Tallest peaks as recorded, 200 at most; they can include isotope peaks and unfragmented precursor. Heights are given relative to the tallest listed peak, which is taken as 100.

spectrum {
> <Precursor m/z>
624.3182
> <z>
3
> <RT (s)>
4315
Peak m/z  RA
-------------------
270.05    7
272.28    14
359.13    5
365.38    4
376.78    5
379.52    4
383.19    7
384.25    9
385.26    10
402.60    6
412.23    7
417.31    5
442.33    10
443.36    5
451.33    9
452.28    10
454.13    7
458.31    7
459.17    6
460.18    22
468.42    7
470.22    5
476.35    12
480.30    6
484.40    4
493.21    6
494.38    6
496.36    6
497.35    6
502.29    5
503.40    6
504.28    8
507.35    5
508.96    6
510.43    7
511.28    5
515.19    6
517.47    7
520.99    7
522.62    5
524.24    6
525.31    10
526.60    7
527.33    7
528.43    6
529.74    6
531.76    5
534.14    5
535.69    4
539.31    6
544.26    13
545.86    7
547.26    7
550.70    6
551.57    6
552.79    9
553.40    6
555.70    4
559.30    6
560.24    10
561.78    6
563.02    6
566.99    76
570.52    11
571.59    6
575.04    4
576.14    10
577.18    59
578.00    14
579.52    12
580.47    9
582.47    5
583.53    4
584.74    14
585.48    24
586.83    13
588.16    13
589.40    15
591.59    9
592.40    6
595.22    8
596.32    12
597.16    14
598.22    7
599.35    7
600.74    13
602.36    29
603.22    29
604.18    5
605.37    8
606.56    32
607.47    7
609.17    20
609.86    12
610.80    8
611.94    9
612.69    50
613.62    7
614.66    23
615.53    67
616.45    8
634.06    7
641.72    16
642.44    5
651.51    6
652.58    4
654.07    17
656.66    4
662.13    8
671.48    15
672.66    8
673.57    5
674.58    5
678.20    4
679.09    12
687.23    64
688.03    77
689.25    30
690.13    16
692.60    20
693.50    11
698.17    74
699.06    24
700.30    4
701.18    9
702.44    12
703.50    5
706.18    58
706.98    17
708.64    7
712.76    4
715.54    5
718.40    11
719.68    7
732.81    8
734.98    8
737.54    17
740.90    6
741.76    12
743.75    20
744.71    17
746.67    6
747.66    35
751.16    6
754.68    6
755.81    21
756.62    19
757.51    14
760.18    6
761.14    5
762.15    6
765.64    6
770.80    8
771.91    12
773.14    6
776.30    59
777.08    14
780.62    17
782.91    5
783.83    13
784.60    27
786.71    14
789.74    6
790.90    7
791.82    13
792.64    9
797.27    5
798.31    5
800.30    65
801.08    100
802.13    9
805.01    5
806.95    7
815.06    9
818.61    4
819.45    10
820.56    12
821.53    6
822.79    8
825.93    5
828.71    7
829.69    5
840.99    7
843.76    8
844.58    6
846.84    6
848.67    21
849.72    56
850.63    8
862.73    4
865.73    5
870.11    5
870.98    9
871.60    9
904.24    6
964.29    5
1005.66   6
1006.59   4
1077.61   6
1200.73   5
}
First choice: [Carbamidomethyl]-TFHTGGVAGSDITQGLPR [0.65]
What each peak is: {"272.28": "y2+", "385.26": "y3+", "442.33": "y4+", "570.52": "y5+", "671.48": "y6+", "784.60": "y7+", "600.74": "b12++", "743.75": "b15++", "800.30": "b16++", "544.26": "b4+ or b11++", "672.66": "y6+ isotope"}

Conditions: Sample: Staphylococcus aureus subsp. aureus str. Newman. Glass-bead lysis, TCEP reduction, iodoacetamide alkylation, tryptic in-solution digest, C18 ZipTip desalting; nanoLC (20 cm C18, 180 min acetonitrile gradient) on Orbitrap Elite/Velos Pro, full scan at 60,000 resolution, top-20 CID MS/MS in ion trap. Cleaved with trypsin. The method of fragmentation was CID. MS2 resolution: low (0.5 m/z tolerance).